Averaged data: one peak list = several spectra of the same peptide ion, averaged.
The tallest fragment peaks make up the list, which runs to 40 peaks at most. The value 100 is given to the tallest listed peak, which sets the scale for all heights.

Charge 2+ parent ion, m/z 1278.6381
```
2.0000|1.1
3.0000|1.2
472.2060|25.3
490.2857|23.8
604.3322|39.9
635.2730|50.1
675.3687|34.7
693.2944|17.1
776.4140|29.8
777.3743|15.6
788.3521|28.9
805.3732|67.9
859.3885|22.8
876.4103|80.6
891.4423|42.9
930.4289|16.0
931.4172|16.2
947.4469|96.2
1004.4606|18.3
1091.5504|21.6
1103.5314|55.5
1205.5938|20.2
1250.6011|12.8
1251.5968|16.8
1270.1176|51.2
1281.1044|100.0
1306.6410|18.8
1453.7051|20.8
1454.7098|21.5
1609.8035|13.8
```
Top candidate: ANASQYGLAAGVFTNSLDTANTLTR
ID confidence: 99%
PTMs: none; Intensity explained: 88%; Stretches of unproven order: A1-Q5, G7-L8, S16-L17, T22-R25
Annotated peaks:
```
2.0000|1.1 "none"
3.0000|1.2 "none"
472.2060|25.3 "b5"
490.2857|23.8 "y4"
604.3322|39.9 "y5"
635.2730|50.1 "b6"
675.3687|34.7 "y6"
693.2944|17.1 "none"
776.4140|29.8 "y7"
777.3743|15.6 "a8"
788.3521|28.9 "b8-NH3"
805.3732|67.9 "b8"
859.3885|22.8 "b9-NH3"
876.4103|80.6 "b9"
891.4423|42.9 "y8"
930.4289|16.0 "b10-NH3"
931.4172|16.2 "b10-NH3 iso1"
947.4469|96.2 "b10"
1004.4606|18.3 "b11"
1091.5504|21.6 "y10"
1103.5314|55.5 "b12"
1205.5938|20.2 "y11"
1250.6011|12.8 "b13"
1251.5968|16.8 "b13 iso1"
1270.1176|51.2 "p-NH3++"
1281.1044|100.0 "none"
1306.6410|18.8 "y12"
1453.7051|20.8 "y13"
1454.7098|21.5 "y13 iso1"
1609.8035|13.8 "y15"
```

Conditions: Organism(s): Zea mays. The technique used to fragment the peptides was CID.